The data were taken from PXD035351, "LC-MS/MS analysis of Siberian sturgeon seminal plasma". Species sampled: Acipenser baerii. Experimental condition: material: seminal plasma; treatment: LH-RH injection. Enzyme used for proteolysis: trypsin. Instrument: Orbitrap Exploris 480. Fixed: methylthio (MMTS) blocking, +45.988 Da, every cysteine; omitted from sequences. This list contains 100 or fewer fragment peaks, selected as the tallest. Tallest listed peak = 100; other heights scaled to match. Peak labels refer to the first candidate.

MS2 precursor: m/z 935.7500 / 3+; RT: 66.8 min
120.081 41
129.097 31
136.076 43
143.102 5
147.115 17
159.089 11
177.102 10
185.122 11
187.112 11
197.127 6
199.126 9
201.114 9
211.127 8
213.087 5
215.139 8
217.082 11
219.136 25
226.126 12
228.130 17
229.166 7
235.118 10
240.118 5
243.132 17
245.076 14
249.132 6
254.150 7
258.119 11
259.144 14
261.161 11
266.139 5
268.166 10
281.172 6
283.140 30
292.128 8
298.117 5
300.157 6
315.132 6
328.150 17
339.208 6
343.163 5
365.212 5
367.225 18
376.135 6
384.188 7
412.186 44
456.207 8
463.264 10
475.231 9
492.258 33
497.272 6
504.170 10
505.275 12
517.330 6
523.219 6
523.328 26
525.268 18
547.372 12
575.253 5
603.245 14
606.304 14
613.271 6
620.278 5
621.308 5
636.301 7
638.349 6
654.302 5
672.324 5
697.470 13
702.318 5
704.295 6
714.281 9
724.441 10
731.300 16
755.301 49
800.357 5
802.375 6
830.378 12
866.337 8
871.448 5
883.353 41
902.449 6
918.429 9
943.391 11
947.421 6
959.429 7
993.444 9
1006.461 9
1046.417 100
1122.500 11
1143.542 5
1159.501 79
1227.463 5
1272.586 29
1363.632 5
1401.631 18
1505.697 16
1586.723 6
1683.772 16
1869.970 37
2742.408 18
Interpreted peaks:
y4 492.26
y5 +N 606.30
y6 +C 755.30
y7 +Q 883.35
y8 +Y 1046.42
y9 +I 1159.50
y10 +I 1272.59
y11 +E 1401.63
y13 +GQ 1586.72
y14 +P 1683.77
b3 +VQD 343.16
b5 +EM 603.25
b6 +Q 731.30
b7 +V 830.38
b8 +Y 993.44
y4-NH3 475.23
y7-NH3 866.34
b6-NH3 714.28
a5 575.25
a7 802.38
internal PGQ 283.14
internal GQE 315.13
internal EPGQ 412.19
internal PGQEI 525.27
internal PGQEII 638.35
imm Y 136.08
Interpretation: VQDEMQVYEPGQEIIYQCNPGYR (confidence 99%)
Mods: only the fixed ones
Molecular formula: C121H181N31O40S3
Calculated mass: 2804.2244 Da
Share of listed intensity explained: 45%
Backbone bonds with an ion: 15 of 22
From protein: Centrosomal protein of 112 kDa (EOD39_3369, A0A444UNP3)
Location: 99-121
Neutral mass: 2804.228 Da
Order not fixed by the main ion series: V1-D3, E4-M5, G11-Q12, P20-R23